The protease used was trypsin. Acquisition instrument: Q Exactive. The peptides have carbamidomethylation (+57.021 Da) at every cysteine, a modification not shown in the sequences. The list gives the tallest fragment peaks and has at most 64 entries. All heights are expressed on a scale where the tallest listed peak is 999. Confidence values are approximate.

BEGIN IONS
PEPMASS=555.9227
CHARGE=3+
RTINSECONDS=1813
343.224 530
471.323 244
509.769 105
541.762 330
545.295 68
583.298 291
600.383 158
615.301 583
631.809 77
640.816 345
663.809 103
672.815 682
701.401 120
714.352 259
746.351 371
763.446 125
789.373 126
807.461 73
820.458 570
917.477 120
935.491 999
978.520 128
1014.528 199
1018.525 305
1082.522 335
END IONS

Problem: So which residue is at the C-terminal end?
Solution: Lysine, written K.

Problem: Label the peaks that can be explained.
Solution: 471.323 = y4 | 600.383 = y5 | 763.446 = y6 | 820.458 = y7 | 935.491 = y8 | 1082.522 = y9 | 541.762 = y9²⁺ | 615.301 = y10²⁺ | 672.815 = y11²⁺ | 746.351 = y12²⁺ | 917.477 = y8-H2O | 1018.525 = y9-CH4SO | 509.769 = y9-CH4SO²⁺ | 583.298 = y10-CH4SO²⁺ | 640.816 = y11-CH4SO²⁺ | 663.809 = y11-H2O²⁺ | 714.352 = y12-CH4SO²⁺

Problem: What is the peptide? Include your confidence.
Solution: SSFDFM(ox)DGYEKPVK (confident)

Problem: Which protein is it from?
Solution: Granule-bound starch synthase 1, chloroplastic/amyloplastic (GBSS1, Q9MAQ0), residues 289 to 302 (other genes whose proteins hold it: 1).

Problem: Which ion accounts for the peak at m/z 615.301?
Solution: The peak at m/z 615.301 belongs to y10²⁺, i.e. the last 10 residues (FMDGYEKPVK), charge 2+.